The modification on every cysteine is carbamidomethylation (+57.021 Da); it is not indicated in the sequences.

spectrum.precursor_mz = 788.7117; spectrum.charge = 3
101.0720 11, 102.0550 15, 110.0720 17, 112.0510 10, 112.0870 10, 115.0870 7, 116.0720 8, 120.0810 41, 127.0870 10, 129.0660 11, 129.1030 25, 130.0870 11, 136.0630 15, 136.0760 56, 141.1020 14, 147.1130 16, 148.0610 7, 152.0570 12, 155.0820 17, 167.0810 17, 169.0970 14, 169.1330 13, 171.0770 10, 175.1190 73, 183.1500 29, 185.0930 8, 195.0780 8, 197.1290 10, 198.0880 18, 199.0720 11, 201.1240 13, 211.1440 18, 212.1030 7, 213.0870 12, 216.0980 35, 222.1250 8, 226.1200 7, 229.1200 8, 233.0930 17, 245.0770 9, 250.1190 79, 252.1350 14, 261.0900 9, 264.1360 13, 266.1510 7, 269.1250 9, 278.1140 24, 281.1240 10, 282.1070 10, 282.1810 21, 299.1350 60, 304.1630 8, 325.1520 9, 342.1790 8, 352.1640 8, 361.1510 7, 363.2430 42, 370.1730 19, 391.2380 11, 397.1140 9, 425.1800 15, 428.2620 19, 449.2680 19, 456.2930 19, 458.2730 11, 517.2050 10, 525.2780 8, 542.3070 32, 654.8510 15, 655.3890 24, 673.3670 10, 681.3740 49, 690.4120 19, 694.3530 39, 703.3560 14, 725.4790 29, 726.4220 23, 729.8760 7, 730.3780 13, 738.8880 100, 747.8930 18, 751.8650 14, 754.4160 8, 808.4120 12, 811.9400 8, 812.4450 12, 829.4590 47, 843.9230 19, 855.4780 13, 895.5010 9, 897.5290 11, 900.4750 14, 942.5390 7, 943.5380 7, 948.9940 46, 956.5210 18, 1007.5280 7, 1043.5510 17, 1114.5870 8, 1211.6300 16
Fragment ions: y1+ +R at 175.12, y4+ +PIA at 456.29, y6+ +IR at 725.48, y6++ at 363.24, y8+ +GD at 897.53, y8++ at 449.27, y13++ at 694.35, y14++ +D at 751.87, y15++ +L at 808.41, y16++ +A at 843.92, y17++ +I at 900.48, y18++ +P at 948.99, b2+ +TN at 216.10, b3+ +T(ph) at 397.11, b2-H2O+ at 198.09, b2-NH3+ at 199.07, b3-H3PO4+ at 299.14, b4-H3PO4+ at 370.17, int. API at 282.18, imm(R-NH3) at 112.09
Assignment: TNT(ph)APIALDSNSSDGDIRPIAR
Est. probability: 98%
Alternatives: none in contention
Formula: C94H159N30O39P | Monoisotopic mass: 2363.1118 Da | Intensity explained: 29% | Bonds covered: 12 of 21 | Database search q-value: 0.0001 | Protein: Vacuolar membrane protein (NCU03928, Q7RZC6) | Species: Neurospora crassa | Precursor neutral mass: 2363.113 Da

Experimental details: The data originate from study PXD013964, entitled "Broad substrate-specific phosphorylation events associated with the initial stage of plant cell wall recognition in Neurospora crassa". Species sampled: Neurospora crassa. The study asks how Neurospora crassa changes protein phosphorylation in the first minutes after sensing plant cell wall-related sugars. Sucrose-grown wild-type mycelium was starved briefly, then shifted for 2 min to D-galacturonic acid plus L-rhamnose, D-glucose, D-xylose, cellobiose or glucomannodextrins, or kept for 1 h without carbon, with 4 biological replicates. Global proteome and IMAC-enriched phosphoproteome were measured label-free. Sample conditions: strain: FGSC 2489; genotype: wild type; medium: Vogel's salts, pre-grown on 2% sucrose; treatment: D-glucose; dose: 2 mM; time: 2 minute; extract: IMAC phosphopeptide enrichment. Protease used: trypsin. Spectra were acquired on Q Exactive.